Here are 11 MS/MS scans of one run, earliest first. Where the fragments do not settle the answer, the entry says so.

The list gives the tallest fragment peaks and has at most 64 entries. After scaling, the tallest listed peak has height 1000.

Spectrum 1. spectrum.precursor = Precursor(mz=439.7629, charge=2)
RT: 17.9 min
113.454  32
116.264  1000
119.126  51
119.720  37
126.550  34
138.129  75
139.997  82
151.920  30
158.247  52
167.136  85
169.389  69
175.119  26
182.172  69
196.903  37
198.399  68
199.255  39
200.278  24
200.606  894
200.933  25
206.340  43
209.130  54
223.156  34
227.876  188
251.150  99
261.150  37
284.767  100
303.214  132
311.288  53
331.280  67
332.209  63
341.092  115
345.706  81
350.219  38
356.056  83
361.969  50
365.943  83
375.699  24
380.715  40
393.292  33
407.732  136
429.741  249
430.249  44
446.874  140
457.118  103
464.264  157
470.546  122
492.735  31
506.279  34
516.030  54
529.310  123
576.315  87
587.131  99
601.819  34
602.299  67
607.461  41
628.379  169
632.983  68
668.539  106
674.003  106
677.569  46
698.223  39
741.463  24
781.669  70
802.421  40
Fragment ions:
175.119 y(1) +R
303.214 y(2) +K
529.310 y(4) +PE
628.379 y(5) +V
741.463 y(6) +L
251.150 b(2) +HL
350.219 b(3) +V
576.315 b(5) +PE
332.209 b(3)-H2O
223.156 a(2)
Leading candidate: HLVPEKR [60%]

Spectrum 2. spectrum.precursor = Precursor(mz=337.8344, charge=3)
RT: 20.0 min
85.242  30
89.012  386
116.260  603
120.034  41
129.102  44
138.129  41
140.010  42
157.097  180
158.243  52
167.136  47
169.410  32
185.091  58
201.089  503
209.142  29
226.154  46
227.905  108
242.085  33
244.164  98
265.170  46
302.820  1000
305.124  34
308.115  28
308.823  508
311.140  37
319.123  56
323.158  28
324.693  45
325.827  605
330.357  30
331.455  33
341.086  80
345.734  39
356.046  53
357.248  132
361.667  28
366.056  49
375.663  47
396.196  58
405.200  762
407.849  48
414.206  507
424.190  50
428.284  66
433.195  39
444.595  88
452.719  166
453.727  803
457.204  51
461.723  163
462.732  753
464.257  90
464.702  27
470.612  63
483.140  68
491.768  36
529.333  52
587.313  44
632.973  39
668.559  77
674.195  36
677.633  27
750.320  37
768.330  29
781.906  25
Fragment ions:
244.164 y(2) +PK
357.248 y(3) +L
428.284 y(4) +A
529.333 y(5) +T
265.170 y(5) 2+
414.206 y(7) 2+ +C[+58.0055]H
462.732 y(8) 2+ +P
308.823 y(8) 3+
185.091 b(2) +SP
242.085 b(4) 2+ +C[+58.0055]H
768.330 b(7) +TAL
433.195 b(8) 2+ +P
129.102 y(1)-H2O
226.154 y(2)-H2O
324.693 y(6)-H2O 2+
405.200 y(7)-H2O 2+
453.727 y(8)-H2O 2+
319.123 b(6)-H2O 2+
750.320 b(7)-H2O
375.663 b(7)-H2O 2+
424.190 b(8)-H2O 2+
157.097 a(2)
Leading candidate: SPC[+58.0055]HTALPK [85%]

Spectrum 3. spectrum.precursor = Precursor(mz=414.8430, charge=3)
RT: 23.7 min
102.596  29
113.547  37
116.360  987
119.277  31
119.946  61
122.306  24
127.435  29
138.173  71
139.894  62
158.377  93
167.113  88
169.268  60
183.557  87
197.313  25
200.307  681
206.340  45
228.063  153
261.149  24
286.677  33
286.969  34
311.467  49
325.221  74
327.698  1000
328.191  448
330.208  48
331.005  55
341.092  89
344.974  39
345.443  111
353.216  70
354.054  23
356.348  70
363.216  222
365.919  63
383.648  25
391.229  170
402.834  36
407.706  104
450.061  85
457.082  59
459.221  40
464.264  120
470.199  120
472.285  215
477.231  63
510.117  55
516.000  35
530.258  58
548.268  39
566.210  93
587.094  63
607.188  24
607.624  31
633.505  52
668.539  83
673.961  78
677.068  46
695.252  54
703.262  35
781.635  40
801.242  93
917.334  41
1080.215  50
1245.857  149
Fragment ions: no assignments
Leading candidate: not identified

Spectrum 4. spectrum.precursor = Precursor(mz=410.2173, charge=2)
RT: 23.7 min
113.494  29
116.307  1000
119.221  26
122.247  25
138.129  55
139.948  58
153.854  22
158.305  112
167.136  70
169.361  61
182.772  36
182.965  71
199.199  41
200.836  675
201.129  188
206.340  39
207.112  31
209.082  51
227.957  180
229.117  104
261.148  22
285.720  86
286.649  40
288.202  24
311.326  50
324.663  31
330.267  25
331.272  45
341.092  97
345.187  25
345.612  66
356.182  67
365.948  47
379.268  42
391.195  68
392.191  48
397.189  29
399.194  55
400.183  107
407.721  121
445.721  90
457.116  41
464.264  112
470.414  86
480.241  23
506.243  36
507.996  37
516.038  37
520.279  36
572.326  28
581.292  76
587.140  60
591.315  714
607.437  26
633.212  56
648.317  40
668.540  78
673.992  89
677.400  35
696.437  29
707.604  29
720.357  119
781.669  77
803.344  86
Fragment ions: no assignments
Leading candidate: no reliable match

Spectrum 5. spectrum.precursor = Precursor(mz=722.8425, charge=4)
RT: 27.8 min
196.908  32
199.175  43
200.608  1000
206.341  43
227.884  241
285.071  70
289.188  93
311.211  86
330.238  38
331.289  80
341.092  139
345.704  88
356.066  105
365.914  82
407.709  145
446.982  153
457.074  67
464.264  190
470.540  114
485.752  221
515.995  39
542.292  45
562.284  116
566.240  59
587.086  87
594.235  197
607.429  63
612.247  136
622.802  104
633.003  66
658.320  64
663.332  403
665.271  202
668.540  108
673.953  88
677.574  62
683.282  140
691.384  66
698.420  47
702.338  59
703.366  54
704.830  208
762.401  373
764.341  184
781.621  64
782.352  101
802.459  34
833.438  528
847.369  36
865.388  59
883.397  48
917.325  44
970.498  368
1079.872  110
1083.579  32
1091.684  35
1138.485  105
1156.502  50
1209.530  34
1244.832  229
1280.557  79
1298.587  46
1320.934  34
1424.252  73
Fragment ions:
289.188 y(3) +AAK
562.284 y(6) +GTD
663.332 y(7) +T
762.401 y(8) +V
833.438 y(9) +A
970.498 y(10) +H
485.752 y(10) 2+
1083.579 y(11) +I
542.292 y(11) 2+
622.802 y(12) 2+ +C[+58.0055]
658.320 y(13) 2+ +A
Leading candidate: TLSLFM[+15.9949]DMSPFRQ[+0.9840]AC[+58.0055]IHAVTGTDAAK at M+2 [40%]; or TLSLFM[+15.9949]DMSPFRQAC[+58.0055]IHAVTGTDAAK at M+3 [25%]; or TLSLFMDM[+15.9949]SPFRQAC[+58.0055]IHAVTGTDAAK at M+3 [20%]

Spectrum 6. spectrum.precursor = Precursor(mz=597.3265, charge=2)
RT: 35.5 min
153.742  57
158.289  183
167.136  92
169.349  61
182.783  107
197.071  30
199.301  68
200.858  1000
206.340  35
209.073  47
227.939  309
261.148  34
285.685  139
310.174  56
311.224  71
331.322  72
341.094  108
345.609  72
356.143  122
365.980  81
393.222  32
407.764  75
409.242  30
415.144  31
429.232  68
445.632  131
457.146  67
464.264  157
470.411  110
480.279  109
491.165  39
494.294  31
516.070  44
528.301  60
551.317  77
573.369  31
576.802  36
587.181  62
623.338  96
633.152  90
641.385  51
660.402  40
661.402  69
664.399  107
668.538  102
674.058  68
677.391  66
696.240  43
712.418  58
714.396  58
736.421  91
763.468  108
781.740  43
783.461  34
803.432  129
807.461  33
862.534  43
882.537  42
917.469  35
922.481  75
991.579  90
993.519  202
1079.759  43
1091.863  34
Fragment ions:
310.174 y(2) +YK
494.294 y(4) +AI
623.338 y(5) +E
736.421 y(6) +I
807.461 y(7) +A
922.481 y(8) +D
993.519 y(9) +A
Leading candidate: VTADAIEAIYK [90%]
Mass error: +3.8 ppm
Peptide ends: one end was not made by the enzyme
Order taken from the database: V1-T2, A8-I9, Y10-K11

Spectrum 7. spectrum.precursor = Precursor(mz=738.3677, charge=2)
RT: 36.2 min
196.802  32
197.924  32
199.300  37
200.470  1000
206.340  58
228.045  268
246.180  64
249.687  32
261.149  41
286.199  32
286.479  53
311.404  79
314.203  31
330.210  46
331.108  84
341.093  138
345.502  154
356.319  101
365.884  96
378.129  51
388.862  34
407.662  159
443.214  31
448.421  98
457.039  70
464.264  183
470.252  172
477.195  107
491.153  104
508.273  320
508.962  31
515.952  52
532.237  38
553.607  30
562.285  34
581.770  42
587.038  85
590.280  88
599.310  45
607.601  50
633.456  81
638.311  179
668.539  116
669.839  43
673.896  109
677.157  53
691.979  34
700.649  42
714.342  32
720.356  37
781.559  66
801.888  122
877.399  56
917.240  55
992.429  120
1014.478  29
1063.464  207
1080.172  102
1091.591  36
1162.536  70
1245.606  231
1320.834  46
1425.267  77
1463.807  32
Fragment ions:
599.310 y(5)
714.342 y(6) +D
877.399 y(7) +Y
992.429 y(8) +D
1063.464 y(9) +A
532.237 y(9) 2+
1162.536 y(10) +V
581.770 y(10) 2+
638.311 y(11) 2+ +L
314.203 b(3) +SIL
1014.478 b(9)
Leading candidate: SILVADYDHSVEK [90%]
Mass error: -6.5 ppm
Peptide ends: one end was not made by the enzyme
Order taken from the database: S1-I2, S10-K13

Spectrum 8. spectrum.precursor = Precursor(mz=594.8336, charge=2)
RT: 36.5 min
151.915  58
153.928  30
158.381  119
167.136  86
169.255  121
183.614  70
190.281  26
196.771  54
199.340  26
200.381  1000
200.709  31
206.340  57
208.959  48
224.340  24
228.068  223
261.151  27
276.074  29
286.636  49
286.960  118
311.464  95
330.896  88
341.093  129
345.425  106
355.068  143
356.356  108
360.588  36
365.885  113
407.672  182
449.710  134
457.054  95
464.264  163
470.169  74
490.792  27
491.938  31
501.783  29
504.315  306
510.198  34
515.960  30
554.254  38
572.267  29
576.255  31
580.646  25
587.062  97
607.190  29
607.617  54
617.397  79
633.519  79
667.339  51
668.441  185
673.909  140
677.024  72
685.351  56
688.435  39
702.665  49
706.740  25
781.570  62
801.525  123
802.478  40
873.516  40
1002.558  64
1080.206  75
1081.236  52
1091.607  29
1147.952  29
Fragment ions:
504.315 y(4)
617.397 y(5) +I
688.435 y(6) +A
802.478 y(7) +N
873.516 y(8) +A
1002.558 y(9) +E
501.783 y(9) 2+
572.267 b(6)
685.351 b(7) +I
554.254 b(6)-H2O
667.339 b(7)-H2O
Leading candidate: SVEANAIPLFK [90%]
Mass error: -2.0 ppm
Peptide ends: one end was not made by the enzyme
Order taken from the database: S1-V2, P8-K11

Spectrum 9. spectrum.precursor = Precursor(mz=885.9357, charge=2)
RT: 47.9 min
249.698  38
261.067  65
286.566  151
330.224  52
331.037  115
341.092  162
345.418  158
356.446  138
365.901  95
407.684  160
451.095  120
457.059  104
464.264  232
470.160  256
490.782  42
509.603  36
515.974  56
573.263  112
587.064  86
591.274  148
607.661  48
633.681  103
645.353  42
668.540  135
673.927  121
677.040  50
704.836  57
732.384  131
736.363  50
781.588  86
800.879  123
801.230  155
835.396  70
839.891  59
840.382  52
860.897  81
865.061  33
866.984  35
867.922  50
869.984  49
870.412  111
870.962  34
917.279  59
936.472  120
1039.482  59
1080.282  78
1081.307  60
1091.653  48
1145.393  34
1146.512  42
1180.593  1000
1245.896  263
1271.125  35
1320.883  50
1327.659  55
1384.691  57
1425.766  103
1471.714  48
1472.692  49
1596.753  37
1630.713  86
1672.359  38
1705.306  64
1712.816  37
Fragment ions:
645.353 y(5)
732.384 y(6) +S
936.472 y(8) +GF
1180.593 y(10) +PF
1327.659 y(11) +F
1384.691 y(12) +G
1471.714 y(13) +S
736.363 y(13) 2+
800.879 y(14) 2+ +E
591.274 b(6)
835.396 b(8) +PF
1039.482 b(10) +GF
1596.753 b(15)
573.263 b(6)-H2O
Leading candidate: AVESGFPFGFSLEQ[+0.9840]VR [95%]
Mass error: -3.2 ppm
Order taken from the database: A1-V2, P7-F8, G9-F10, L12-V15

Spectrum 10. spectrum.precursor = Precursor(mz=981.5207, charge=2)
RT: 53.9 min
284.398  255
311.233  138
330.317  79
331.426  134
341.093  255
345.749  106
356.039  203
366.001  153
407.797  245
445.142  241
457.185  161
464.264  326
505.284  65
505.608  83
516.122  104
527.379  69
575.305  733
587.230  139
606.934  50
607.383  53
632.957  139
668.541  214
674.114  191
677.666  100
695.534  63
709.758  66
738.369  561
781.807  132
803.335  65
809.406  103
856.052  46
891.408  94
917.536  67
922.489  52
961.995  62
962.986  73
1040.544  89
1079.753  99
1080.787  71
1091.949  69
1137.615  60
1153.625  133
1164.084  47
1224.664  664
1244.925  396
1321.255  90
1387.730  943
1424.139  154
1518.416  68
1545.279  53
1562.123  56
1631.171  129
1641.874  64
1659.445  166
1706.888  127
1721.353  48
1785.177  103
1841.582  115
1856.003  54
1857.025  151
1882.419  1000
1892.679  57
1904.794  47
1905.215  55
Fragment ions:
575.305 y(6)
738.369 y(7) +Y
809.406 y(8) +A
922.489 y(9) +L
1040.544 b(9)
1153.625 b(10) +L
1224.664 b(11) +A
1387.730 b(12) +Y
Leading candidate: THLLFLDAELAYPTSTGL [60%]

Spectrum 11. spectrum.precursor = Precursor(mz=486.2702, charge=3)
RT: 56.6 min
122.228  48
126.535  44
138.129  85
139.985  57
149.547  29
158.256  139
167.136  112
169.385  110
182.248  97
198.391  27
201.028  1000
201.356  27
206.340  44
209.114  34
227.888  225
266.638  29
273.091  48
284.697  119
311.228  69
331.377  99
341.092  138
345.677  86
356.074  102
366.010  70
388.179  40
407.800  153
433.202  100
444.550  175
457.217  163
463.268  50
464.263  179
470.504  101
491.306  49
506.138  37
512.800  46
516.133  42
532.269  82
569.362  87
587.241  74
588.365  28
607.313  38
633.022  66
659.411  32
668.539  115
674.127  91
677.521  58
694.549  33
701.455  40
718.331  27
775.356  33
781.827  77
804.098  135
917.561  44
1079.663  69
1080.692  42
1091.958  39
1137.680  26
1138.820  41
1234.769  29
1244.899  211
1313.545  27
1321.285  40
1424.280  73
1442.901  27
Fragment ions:
433.202 y(3) +EQ[+0.9840]R
532.269 y(4) +V
266.638 y(4) 2+
718.331 y(6) +GQ[+0.9840]
775.356 y(7) +G
388.179 y(7) 2+
569.362 b(5)
463.268 b(9) 2+
512.800 b(10) 2+ +V
Leading candidate: KVIVEIGGQ[+0.9840]VEQ[+0.9840]R [30%]

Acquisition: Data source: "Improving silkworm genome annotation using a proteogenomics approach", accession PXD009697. The material is from Bombyx mori. Proteolysis was carried out with trypsin. Source instrument: LTQ Orbitrap.